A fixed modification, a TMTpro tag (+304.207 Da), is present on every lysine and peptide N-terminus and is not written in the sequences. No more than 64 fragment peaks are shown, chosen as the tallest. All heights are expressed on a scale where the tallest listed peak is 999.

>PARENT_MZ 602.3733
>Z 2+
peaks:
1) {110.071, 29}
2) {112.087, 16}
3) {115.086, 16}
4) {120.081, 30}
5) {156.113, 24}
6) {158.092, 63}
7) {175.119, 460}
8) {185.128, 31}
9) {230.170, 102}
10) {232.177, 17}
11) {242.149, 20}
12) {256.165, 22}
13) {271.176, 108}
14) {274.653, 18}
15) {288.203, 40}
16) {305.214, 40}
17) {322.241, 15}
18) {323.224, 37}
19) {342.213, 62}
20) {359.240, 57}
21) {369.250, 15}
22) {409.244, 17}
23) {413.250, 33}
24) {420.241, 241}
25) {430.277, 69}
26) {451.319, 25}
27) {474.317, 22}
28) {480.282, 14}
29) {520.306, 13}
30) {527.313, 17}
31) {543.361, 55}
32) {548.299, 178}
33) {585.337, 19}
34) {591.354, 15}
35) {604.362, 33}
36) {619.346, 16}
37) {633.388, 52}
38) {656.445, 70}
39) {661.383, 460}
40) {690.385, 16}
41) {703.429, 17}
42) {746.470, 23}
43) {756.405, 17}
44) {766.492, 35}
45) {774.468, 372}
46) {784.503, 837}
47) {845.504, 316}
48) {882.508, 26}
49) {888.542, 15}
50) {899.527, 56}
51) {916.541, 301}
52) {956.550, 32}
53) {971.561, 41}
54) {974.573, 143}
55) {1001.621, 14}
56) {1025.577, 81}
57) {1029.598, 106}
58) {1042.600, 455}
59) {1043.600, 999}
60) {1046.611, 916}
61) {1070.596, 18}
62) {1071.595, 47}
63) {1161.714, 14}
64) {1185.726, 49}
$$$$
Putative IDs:
1) DQLLAAIR (99%)
Formula: C47[13C]7H95N13[15N]2O15 | Bonds covered: 7 of 7 | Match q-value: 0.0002 | Protein: Leiomodin-1 (Lmod1, Q8BVA4) | Species: Mus musculus | Neutral mass: 1202.732 Da | Order taken from the database: none
Peaks accounted for: 175.119 (y1); 288.203 (y2); 359.240 (y3); 430.277 (y4); 543.361 (y5); 656.445 (y6); 784.503 (y7); 420.241 (b1); 548.299 (b2); 661.383 (b3); 774.468 (b4); 845.504 (b5); 916.541 (b6); 158.092 (y1-NH3); 271.176 (y2-NH3); 342.213 (y3-NH3); 413.250 (y4-NH3); 520.306 (a2); 633.388 (a3); 746.470 (a4); 888.542 (a6); 185.128 (internal LA); 242.149 (internal QL); 256.165 (internal LAA); 369.250 (internal LLAA); 112.087 (immonium R-NH3); 305.214 (intact tag)

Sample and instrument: Source organism: Mus musculus. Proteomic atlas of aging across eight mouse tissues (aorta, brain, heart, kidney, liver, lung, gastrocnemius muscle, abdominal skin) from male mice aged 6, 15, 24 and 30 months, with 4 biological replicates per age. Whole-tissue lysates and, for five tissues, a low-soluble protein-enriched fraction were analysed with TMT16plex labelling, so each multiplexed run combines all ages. Recorded for this sample: strain: C57BL/6J; genotype: wild type; mixed in run: ages 6, 15, 24 and 30 months. Proteolysis was carried out with trypsin. Instrument for these spectra: Orbitrap Fusion Lumos.